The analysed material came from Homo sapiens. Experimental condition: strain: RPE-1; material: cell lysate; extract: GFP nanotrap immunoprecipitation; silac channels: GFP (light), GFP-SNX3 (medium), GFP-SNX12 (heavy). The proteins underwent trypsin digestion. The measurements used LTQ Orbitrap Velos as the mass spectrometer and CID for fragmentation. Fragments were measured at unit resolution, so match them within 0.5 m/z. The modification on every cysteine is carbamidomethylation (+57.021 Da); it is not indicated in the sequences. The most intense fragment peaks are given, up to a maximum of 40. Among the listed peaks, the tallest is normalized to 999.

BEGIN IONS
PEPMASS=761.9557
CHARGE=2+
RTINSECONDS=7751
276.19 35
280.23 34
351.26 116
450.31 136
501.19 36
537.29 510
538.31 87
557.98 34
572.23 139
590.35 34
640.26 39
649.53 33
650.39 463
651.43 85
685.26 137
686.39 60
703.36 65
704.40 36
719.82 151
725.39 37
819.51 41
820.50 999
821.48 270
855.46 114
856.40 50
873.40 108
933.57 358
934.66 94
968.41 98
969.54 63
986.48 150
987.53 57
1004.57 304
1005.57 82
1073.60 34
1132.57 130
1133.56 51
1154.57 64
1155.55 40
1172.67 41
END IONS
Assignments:
280.23,y2
351.26,y3
450.31,y4
537.29,y5
650.39,y6
820.50,y8
933.57,y9
1004.57,y10
1132.57,y11
640.26,y12²⁺
590.35,b6
703.36,b7
873.40,b9
986.48,b10
1073.60,b11
1172.67,b12
557.98,y11-H2O²⁺
501.19,b5-H2O
572.23,b6-H2O
685.26,b7-H2O
855.46,b9-H2O
968.41,b10-H2O
1154.57,b12-H2O
538.31,y5 isotope
651.43,y6 isotope
704.40,b7 isotope
821.48,y8 isotope
934.66,y9 isotope
1005.57,y10 isotope
1133.56,y11 isotope
Assignment: TAAFQALGLLSVAVR[Label:13C(6)] [99%]
PTMs: a heavy SILAC label on R15
Theoretical neutral mass: 1521.8974 Da
Mass error: -0.4 ppm
Bond coverage: 10 of 14
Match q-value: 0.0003
Source protein: Serine/threonine-protein kinase mTOR (MTOR, P42345)
Protein positions: 431-445
Organism: Homo sapiens
Stretches of unproven order: T1-A3, G8-L9, V14-R15